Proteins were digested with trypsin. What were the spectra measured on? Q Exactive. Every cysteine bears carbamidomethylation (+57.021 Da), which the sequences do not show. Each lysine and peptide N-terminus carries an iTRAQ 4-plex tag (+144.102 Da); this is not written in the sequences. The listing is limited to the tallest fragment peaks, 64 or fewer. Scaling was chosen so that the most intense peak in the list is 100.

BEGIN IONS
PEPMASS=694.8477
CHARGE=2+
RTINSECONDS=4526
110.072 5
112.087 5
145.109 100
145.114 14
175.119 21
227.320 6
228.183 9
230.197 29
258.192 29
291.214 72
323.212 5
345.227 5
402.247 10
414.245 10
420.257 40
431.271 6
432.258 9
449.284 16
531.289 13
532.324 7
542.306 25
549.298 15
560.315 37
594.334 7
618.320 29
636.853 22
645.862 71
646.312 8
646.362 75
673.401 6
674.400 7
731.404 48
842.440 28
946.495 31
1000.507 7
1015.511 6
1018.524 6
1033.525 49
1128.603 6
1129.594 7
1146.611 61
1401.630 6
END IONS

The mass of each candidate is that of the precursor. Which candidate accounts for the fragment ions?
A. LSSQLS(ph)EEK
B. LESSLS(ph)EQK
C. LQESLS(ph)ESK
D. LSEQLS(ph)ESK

Selected: A, LSSQLS(ph)EEK.

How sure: 99%
Interpreted peaks:
145.109: cleaved tag
230.197: a1
258.192: b1
291.214: y1
345.227: b2
402.247: y2-H2O
414.245: b3-H2O
420.257: y2
432.258: b3
531.289: y3-H2O
532.324: a4
542.306: b4-H2O
549.298: y3
560.315: b4
618.320: y4-H3PO4
645.862: precursor-H3PO4^2
646.362: precursor-H3PO4^2 13C
673.401: b5
731.404: y5-H3PO4
946.495: y7-H3PO4
1000.507: b8-H3PO4
1033.525: y8-H3PO4